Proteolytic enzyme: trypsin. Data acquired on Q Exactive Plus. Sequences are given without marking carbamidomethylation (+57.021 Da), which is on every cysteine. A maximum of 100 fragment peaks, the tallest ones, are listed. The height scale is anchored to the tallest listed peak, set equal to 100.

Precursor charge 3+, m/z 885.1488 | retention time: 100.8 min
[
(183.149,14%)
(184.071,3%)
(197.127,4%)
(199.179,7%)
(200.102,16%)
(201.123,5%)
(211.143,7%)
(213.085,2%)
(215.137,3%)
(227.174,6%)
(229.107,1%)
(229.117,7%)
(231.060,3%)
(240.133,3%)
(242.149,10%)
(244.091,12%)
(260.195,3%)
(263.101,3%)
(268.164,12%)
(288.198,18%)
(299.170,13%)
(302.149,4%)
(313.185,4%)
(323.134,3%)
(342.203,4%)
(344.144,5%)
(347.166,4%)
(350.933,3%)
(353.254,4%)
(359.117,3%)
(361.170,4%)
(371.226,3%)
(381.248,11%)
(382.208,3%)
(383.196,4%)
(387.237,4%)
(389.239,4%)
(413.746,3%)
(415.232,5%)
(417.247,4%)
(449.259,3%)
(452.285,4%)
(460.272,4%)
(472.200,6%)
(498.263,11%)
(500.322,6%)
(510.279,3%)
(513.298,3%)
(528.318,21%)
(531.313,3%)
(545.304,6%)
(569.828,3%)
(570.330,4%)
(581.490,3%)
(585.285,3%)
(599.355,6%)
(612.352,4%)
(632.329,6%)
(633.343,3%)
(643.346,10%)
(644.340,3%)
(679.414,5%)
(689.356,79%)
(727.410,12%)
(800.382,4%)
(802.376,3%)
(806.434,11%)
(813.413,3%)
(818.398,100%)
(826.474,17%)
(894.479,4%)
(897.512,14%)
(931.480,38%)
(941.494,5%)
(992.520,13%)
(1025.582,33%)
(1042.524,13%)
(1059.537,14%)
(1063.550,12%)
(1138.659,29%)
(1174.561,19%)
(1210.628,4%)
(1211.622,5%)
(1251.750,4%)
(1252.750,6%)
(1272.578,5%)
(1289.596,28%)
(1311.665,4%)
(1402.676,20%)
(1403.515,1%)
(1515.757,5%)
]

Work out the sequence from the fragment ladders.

The precursor m/z of 885.1488 at charge 3+ translates to a neutral mass of 2652.425 Da.

Starting from water plus a proton (19.018), the y series reads from the C-terminus:
y2 288.198: +269.180 = perhaps L/I + R (order unknown)
y3 417.247: +129.049 = E
y4 545.304: +128.057 = Q
y5 632.329: +87.025 = S
y6 689.356: +57.027 = G
y7 818.398: +129.042 = E
y8 931.480: +113.082 = L/I
y9 1059.537: +128.057 = Q
y10 1174.561: +115.024 = D
y11 1289.596: +115.035 = D
y12 1402.676: +113.080 = L/I
y13 1515.757: +113.081 = L/I
Spacing between the final y ion and MH+: 1137.67 = an open gap

The b-ion series, read from the N-terminus, with a start of 1.007 (one proton):
b(n) 302.149: +301.142 = an open gap
b(n) 415.232: +113.083 = L/I
b(n) 528.318: +113.086 = L/I
b(n) 599.355: +71.037 = A
b(n) 727.410: +128.055 = Q
b(n) 826.474: +99.064 = V
b(n) 897.512: +71.038 = A
b(n) 1025.582: +128.070 = Q
b(n) 1138.659: +113.077 = L/I
b(n) 1251.750: +113.091 = L/I

Reading, N- to C-terminus: <gap 301.142>LLAQVAQLLLDDQLEGSQE<gap 269.180> (unresolved stretches are given as masses). L stands for leucine or isoleucine, which have the same mass.

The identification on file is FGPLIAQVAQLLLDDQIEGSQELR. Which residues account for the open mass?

Gap 301.142 -> FGP (301.143)
Gap 269.180 -> LR (269.185)
The peptide's calculated mass is 2652.412 Da.

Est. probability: 99%
Peak annotations:
288.198  y2
417.247  y3
545.304  y4
632.329  y5
689.356  y6
818.398  y7
931.480  y8
1059.537  y9
1174.561  y10
1289.596  y11
1402.676  y12
1515.757  y13
1063.550  y19^2
302.149  b3
415.232  b4
528.318  b5
599.355  b6
727.410  b7
826.474  b8
897.512  b9
1025.582  b10
1138.659  b11
1251.750  b12
800.382  y7-H2O
1042.524  y9-NH3
1272.578  y11-NH3
387.237  a4
500.322  a5
183.149  PL-CO internal
199.179  LI-CO internal
200.102  AQ internal
201.123  LD-CO internal
211.143  PL internal
227.174  LI internal
229.117  LD internal
231.060  DD internal
242.149  QL internal
244.091  DQ internal
268.164  GPL internal
299.170  AQV internal
313.185  IAQ internal
342.203  LLD internal
344.144  LDD internal
359.117  DDQ internal
381.248  GPLI internal
472.200  LDDQ internal
1252.750  b12 13C